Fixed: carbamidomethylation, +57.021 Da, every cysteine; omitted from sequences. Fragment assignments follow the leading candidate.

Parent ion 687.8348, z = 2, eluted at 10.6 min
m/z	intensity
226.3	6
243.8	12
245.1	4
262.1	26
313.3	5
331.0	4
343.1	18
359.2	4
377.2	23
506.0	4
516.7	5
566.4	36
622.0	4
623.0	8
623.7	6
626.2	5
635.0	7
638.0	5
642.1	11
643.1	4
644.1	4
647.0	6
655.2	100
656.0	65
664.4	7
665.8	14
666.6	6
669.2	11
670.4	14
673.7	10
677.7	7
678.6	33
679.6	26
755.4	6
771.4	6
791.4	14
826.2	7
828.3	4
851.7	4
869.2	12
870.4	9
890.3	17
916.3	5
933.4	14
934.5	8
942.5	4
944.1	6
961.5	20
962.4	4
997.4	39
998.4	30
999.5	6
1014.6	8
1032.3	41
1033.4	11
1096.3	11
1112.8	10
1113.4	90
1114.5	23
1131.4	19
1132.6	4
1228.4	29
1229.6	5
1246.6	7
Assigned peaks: 262.1 (y2); 377.2 (y3); 506.0 (y4); 635.0 (y5); 791.4 (y6); 890.3 (y7); 961.5 (y8); 1032.3 (y9); 516.7 (y9++); 1131.4 (y10); 566.4 (y10++); 243.8 (b2); 343.1 (b3); 869.2 (b8); 1113.4 (b10); 1228.4 (b11); 359.2 (y3-H2O); 1096.3 (b10-NH3); 678.6 (p-H2O++); 962.4 (y8 isotope); 1033.4 (y9 isotope); 1114.5 (b10 isotope); 1132.6 (y10 isotope)
What it could be: {"NEVAAVREEDDK": "near certain"}
Mods: none; Calculated mass: 1373.6423 Da; Precursor mass error: +9.3 ppm; Matched intensity: 48%; Backbone bonds with an ion: 10 of 11; Protein: Large ribosomal subunit protein bL17 (rplQ, A0A2T5IP66); Residues: 68-79; Taxon: Trichococcus patagoniensis; Neutral mass: 1373.655 Da

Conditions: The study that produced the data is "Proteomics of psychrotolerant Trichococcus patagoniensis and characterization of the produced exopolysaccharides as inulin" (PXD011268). This one is from Trichococcus patagoniensis. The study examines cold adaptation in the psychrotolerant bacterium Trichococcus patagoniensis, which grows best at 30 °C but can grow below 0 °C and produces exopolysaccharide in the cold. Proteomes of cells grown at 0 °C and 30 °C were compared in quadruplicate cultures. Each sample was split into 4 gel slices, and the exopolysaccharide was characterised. The sample: strain: DSM 18806T; material: cells; treatment: growth at 0 °C; extract: French press lysate, in-gel tryptic digest; fraction: gel slice d. Protease used: trypsin. Instrument = LTQ Orbitrap; fragmentation = CID. Fragment tolerance: 0.5 m/z.